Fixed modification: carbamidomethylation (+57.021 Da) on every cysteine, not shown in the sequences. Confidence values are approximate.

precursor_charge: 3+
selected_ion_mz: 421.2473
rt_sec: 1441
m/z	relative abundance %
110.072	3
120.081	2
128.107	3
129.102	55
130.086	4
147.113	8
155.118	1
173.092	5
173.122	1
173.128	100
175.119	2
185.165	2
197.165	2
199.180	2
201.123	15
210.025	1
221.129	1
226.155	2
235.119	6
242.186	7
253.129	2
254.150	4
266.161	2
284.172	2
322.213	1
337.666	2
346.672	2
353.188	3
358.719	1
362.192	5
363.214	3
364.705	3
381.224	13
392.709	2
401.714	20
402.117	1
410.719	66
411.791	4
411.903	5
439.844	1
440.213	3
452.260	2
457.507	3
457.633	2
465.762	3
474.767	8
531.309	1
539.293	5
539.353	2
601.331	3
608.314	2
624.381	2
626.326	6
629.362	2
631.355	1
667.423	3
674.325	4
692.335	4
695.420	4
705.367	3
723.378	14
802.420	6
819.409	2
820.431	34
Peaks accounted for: 110.072 immonium H, 129.102 y1-H2O+, 130.086 y1-NH3+, 147.113 y1+, 173.128 a2+, 201.123 b2+, 226.155 int KP, 235.119 int PH, 242.186 int IK, 266.161 y2-H2O+, 284.172 y2+, 353.188 y7-H2O++, 362.192 y7++, 363.214 y3-H2O+, 381.224 y3+, 401.714 y8-H2O++, 410.719 y8++, 440.213 int PPSSA, 452.260 y4+, 465.762 y9-H2O++, 474.767 y9++, 531.309 y10++, 539.293 y5+, 539.353 b5+, 608.314 y6-H2O+, 626.326 y6+, 705.367 y7-H2O+, 723.378 y7+, 802.420 y8-H2O+, 820.431 y8+
Peptide: SLIKPPSSAPHK
Reliability: confident, 99%
Source protein: ornithine carbamoyltransferase (A0A0F7SHH6)
Taxon: Phaffia rhodozyma

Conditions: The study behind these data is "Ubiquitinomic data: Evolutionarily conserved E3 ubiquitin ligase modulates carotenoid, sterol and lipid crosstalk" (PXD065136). The sample derives from Phaffia rhodozyma. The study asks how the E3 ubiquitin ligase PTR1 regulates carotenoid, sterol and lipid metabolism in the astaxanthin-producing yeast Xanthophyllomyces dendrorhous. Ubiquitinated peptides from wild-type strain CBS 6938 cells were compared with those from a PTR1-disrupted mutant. The sample: strain: CBS 6938; material: cells; time: 12 h culture; extract: K-ε-GG ubiquitin remnant peptide enrichment. The digest was prepared with trypsin. For these measurements the instrument was Q Exactive HF-X and fragmentation was done by HCD.